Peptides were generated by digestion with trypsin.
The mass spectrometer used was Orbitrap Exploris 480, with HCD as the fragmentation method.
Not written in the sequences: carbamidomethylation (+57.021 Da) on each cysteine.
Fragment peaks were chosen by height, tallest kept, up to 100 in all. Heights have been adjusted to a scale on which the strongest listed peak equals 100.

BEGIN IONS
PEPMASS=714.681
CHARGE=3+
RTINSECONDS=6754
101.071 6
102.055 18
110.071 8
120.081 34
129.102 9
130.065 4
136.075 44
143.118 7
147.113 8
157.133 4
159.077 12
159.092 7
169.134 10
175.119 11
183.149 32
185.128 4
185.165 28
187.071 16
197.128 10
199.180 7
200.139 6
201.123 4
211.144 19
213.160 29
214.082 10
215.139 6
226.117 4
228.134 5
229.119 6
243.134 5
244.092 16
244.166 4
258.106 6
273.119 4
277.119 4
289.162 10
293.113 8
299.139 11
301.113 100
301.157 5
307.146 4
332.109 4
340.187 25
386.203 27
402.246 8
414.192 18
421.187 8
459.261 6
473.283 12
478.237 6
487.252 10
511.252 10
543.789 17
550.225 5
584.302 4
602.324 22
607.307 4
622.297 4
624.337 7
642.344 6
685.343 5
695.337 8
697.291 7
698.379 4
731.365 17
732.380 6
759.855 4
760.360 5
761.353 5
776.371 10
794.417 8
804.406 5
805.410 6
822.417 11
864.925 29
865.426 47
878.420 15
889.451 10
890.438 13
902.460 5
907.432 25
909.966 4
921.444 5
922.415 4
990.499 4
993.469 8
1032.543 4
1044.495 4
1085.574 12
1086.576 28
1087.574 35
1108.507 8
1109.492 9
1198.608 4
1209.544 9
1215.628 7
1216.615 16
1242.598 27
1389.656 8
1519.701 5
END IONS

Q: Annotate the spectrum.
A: {"147.113": "y1+ +K", "307.146": "y2+ +C", "421.187": "y3+ +N", "550.225": "y4+ +E", "697.291": "y5+ +F", "907.432": "y7+ +PI", "1044.495": "y8+ +H", "1242.598": "y10+ +PT", "1389.656": "y11+ +F", "695.337": "y11++", "759.855": "y12++ +E", "864.925": "y14++ +PI", "187.071": "b2+ +DA", "244.092": "b3+ +G", "301.113": "b4+ +G", "414.192": "b5+ +I", "511.252": "b6+ +P", "624.337": "b7+ +I", "129.102": "y1-H2O+", "159.077": "a2+", "273.119": "a4+", "386.203": "a5+", "228.134": "internal-GGI", "340.187": "internal-PIE", "487.252": "internal-PIEF", "102.055": "imm(E)", "110.071": "imm(H)", "120.081": "imm(F)", "760.360": "y12++ isotope", "865.426": "y14++ isotope"}

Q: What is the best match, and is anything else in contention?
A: DAGGIPIEFPTHPIFENCK (firm, 99%)
Probably co-isolated: QEALSLYETDDFEEALNR, charge 3, m/z 715.00; its peaks: y1+ 175.119, b2+ 258.106, y2+ 289.162, y3+ 402.246, y4+ 473.283, y5+ 602.324, b6+ 642.344, y6+ 731.365, b7+ 805.410, y8+ 993.469, y10+ 1209.544